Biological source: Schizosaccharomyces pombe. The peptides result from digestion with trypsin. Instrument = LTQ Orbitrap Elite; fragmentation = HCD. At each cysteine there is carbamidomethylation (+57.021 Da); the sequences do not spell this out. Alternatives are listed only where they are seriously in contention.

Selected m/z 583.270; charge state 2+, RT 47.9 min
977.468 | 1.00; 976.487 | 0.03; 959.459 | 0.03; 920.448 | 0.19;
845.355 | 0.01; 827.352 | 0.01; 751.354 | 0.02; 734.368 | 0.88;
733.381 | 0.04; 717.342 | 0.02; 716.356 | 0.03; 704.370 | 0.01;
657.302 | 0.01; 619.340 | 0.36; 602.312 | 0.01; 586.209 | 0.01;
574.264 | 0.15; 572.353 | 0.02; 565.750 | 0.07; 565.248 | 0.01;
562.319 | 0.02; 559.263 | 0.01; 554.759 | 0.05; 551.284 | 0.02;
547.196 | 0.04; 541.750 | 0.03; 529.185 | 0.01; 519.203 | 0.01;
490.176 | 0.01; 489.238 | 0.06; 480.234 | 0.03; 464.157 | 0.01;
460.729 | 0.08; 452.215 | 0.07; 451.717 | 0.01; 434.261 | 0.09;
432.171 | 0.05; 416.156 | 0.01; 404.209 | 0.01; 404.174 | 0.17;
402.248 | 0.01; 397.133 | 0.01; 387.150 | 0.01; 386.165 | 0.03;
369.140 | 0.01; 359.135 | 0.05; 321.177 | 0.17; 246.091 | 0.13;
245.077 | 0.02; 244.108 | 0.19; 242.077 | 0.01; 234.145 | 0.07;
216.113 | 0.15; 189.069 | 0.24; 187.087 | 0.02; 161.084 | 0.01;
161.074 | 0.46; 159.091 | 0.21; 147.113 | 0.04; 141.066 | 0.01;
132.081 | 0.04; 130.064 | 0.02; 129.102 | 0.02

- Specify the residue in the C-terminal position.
  K = lysine.

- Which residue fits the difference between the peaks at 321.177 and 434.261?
  The residue matching the gap of 113.084 is leucine or isoleucine (L/I), residue mass 113.084.

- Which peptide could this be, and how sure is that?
  GMGWN[Deamidated]GQLSSK
Assignment confidence: confident

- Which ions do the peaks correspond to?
  y9 977.468; y7 734.368; a2 161.074; y6 619.340; b2 189.069; immonium W 159.091; internal-GW 244.108; y8 920.448; a4 404.174; y3 321.177; internal-GW-CO 216.113; prec-H2O^2 574.264; b3 246.091; y4 434.261; y8^2 460.729; y8-NH3^2 452.215; y2 234.145; y9^2 489.238; internal-GWN[Deamidated] 359.135; b4 432.171; y10^2 554.759; b5 547.196; y1 147.113; y9-H2O^2 480.234; y9-H2O 959.459; y7-H2O 716.356; y7-NH3 717.342; y5 562.319; y1-H2O 129.102; b5-H2O 529.185; b8-H2O 827.352; y8-H2O^2 451.717; b8 845.355; internal-MGWN[Deamidated] 490.176; b6-H2O 586.209; y6-NH3 602.312; internal-GWN[Deamidated]G 416.156; a5 519.203